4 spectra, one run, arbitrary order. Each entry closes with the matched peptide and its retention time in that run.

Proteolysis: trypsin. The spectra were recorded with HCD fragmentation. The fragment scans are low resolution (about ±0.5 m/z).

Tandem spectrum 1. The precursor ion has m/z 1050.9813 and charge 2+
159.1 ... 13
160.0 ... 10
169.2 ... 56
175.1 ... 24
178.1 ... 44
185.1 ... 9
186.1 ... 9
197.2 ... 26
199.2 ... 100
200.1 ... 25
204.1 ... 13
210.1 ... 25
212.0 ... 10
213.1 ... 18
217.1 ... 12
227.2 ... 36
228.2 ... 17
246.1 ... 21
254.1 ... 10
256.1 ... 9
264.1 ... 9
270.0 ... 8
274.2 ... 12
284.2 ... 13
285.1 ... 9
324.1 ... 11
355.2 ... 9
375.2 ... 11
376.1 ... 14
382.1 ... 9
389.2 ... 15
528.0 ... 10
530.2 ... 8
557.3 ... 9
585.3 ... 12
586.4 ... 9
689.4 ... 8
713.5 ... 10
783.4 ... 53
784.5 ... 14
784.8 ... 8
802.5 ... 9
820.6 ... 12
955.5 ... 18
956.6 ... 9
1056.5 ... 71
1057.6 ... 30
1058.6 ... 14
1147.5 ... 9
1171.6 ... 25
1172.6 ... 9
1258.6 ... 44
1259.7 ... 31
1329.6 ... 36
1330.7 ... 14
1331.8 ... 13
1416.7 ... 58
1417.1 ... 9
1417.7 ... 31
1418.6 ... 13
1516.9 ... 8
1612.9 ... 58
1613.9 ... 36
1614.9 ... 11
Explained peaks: y1 = 175.1 | a2 = 199.2 | b2 = 227.2 | y3 = 375.2 | b5 = 586.4 | y6 = 783.4 | y6+i = 784.5 | y8 = 955.5 | y8+i = 956.6 | y9 = 1056.5 | y9+i = 1057.6 | y10 = 1171.6 | y10+i = 1172.6 | y11 = 1258.6 | y11+i = 1259.7 | y12 = 1329.6 | y12+i = 1330.7 | y13 = 1416.7 | y15 = 1612.9 | y15+i = 1613.9
Possible identities: {"LIFDPVSASDTGDFTC(cam)EAR": "firm, 99%"}
RT (min): 75.5

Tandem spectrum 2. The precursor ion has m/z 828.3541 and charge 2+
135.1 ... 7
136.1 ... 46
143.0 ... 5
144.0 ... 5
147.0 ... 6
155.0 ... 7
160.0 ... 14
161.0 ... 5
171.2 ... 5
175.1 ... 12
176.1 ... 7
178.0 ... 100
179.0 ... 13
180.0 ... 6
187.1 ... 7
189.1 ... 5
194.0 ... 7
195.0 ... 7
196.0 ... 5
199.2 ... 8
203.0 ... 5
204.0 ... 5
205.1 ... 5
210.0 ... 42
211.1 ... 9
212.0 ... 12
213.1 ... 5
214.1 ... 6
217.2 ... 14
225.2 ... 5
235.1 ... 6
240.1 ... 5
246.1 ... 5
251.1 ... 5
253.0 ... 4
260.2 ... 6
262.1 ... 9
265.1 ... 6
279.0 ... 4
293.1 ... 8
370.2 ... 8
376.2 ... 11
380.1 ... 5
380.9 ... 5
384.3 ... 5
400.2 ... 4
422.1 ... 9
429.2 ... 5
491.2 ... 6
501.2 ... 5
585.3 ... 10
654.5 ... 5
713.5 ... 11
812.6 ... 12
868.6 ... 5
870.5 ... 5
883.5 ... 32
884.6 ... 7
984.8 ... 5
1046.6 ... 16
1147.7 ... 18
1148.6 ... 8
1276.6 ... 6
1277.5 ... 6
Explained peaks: imm. Y = 136.1 | y1 = 175.1 | a2 = 189.1 | b2-18 = 199.2 | b2 = 217.2 | b3 = 380.1 | y3 = 422.1 | b4-18 = 491.2 | y4 = 585.3 | y5 = 713.5 | y6 = 812.6 | y7 = 883.5 | y7+i = 884.6 | y8 = 1046.6 | y9 = 1147.7 | y9+i = 1148.6 | y10 = 1276.6
Possible identities: {"TDYETYAVQYSC(cam)R": "firm, 99%"}
RT (min): 50.3

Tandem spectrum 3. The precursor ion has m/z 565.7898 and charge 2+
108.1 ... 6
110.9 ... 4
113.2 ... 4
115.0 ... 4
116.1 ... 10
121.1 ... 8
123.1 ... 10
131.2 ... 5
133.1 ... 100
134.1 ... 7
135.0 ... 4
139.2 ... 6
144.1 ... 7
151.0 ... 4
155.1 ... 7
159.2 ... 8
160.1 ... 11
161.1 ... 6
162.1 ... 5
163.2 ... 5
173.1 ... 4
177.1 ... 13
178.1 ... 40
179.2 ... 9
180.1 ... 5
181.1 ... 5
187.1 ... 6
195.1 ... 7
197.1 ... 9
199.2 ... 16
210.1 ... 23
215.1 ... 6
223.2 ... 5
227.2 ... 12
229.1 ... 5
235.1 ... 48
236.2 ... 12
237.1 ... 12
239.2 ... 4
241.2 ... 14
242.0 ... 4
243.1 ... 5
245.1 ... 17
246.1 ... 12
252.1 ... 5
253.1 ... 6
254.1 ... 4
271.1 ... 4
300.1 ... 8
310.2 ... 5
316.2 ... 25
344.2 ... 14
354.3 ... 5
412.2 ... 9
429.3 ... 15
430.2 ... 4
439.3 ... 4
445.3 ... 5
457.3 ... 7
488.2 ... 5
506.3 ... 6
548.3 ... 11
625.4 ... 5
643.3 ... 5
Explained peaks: y1-18 = 115.0 | y1-17 = 116.1 | y1 = 133.1 | imm. W = 159.2 | b2-18 = 227.2 | b2 = 245.1 | a3 = 316.2 | b3 = 344.2 | b4-18 = 439.3 | b4 = 457.3 | b5 = 643.3
Possible identities: {"EDVIWELLN": "firm, 99%"}
RT (min): 97.5

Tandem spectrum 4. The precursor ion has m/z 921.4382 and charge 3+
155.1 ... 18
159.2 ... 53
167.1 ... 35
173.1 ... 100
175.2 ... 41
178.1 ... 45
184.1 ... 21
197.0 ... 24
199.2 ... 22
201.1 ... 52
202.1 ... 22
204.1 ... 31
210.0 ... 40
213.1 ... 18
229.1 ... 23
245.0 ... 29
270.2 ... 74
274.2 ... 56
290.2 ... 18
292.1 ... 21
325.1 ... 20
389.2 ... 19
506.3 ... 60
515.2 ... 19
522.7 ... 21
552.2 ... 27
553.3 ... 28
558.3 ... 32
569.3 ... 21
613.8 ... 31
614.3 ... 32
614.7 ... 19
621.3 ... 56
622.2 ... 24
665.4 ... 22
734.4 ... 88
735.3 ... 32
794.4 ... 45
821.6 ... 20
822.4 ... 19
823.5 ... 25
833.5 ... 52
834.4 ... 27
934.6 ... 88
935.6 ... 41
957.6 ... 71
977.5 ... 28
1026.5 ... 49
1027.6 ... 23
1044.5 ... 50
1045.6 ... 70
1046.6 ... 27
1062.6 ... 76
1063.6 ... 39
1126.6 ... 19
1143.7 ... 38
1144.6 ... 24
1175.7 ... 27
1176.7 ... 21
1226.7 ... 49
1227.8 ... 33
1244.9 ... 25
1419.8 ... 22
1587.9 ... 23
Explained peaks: y1 = 175.2 | y2 = 290.2 | y4 = 506.3 | b9^2 = 522.7 | b5 = 552.2 | y5 = 621.3 | y5+i = 622.2 | b6 = 665.4 | y6 = 734.4 | y6+i = 735.3 | b7 or b14^2 = 794.4 | y7 = 833.5 | y7+i = 834.4 | y8 = 934.6 | y8+i = 935.6 | b8 = 957.6 | b9-18 = 1026.5 | b9-18+i = 1027.6 | b9 = 1044.5 | y9-17 = 1045.6 | y9-17+i = 1046.6 | y9 = 1062.6 | y9+i = 1063.6 | b10 = 1143.7 | b10+i = 1144.6 | y10 = 1175.7 | y10+i = 1176.7 | b11-18 = 1226.7 | b11-18+i = 1227.8 | y12 = 1419.8 | b14 = 1587.9
Possible identities: {"LEDHGLEYSVTVEDLQTVLDSEDR": "firm, 99%"}
RT (min): 89.0